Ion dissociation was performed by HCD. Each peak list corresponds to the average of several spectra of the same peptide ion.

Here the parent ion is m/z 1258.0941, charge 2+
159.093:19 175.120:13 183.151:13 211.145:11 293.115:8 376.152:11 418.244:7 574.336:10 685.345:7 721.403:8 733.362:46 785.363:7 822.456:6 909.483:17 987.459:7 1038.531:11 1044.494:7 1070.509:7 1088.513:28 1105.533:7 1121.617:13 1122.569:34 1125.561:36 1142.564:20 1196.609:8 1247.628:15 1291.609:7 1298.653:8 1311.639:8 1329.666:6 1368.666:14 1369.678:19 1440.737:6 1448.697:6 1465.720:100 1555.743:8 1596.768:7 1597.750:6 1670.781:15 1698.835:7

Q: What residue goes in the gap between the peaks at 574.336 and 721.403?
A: With a residue mass of 147.068, phenylalanine (F) matches the gap of 147.067.

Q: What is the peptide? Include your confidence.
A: GLEPIYETM(+15.99)PGWSESTFGVKDR, 85% / GLEP(+15.99)IYETMPGWSESTFGVKDR, 10%
The doubt is over which residue is modified.

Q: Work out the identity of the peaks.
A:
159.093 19 imm. W
175.120 13 y1
183.151 13 int PI-CO
211.145 11 int PI
293.115 8 int YE
376.152 11 ?
418.244 7 y3
574.336 10 y5
685.345 7 ?
721.403 8 y6
733.362 46 y13^2+
785.363 7 ?
822.456 6 y7
909.483 17 y8
987.459 7 ?
1038.531 11 y9
1044.494 7 ?
1070.509 7 ?
1088.513 28 ?
1105.533 7 ?
1121.617 13 ?
1122.569 34 ?
1125.561 36 y10
1142.564 20 ?
1196.609 8 ?
1247.628 15 ?
1291.609 7 ?
1298.653 8 ?
1311.639 8 y11
1329.666 6 ?
1368.666 14 y12
1369.678 19 y12 13C
1440.737 6 ?
1448.697 6 y13-NH3
1465.720 100 y13
1555.743 8 ?
1596.768 7 ?
1597.750 6 ?
1670.781 15 ?
1698.835 7 ?

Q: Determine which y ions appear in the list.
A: y1, y3, y5, y6, y7, y8, y9, y10, y11, y12 and y13.

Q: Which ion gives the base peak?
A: The peak at m/z 1465.720 comes from y13, that is, the last 13 residues (PGWSESTFGVKDR), charge 1+.

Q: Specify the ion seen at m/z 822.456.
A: m/z 822.456 is due to y7, that is, the last 7 residues (TFGVKDR), charge 1+.